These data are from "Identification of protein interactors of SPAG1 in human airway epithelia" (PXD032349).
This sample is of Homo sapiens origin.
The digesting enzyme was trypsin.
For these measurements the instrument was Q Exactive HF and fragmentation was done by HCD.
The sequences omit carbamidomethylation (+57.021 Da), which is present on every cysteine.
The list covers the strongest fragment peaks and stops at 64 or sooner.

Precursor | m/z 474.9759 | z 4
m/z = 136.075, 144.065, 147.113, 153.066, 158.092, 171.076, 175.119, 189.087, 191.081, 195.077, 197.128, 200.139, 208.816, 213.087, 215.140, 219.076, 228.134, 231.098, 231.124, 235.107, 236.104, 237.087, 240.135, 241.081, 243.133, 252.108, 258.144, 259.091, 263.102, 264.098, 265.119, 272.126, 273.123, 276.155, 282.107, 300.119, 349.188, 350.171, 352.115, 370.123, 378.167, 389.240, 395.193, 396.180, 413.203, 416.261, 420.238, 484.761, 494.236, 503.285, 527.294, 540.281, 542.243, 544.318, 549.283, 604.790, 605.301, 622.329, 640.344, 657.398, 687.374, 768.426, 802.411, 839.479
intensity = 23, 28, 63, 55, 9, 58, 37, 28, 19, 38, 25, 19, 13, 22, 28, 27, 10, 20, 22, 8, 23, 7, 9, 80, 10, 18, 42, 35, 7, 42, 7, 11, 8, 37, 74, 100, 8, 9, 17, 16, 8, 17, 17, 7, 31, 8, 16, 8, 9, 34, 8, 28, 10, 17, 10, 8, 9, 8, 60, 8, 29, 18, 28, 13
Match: (+42.01)-EQLEEEEEAKHNLEK
Confidence: 0.80
Neutral mass: 1895.874 Da
Identified fragments: 144.065 (a1) | 147.113 (y1) | 200.139 (int AK) | 215.140 (int LE-28) | 228.134 (int NL) | 231.098 (int EE-28) | 241.081 (int EE-18) | 243.133 (int LE) | 252.108 (int HN) | 258.144 (y2-18) | 259.091 (int EE) | 272.126 (a2) | 276.155 (y2) | 282.107 (b2-18) | 300.119 (b2) | 389.240 (y3) | 395.193 (b3-18) | 396.180 (b3-17) | 413.203 (b3) | 420.238 (y7^2) | 484.761 (y8^2) | 494.236 (int HNLE) | 503.285 (y4) | 540.281 (y9-18^2) | 542.243 (b4) | 549.283 (y9^2) | 622.329 (y5-18) | 640.344 (y5) | 839.479 (y7)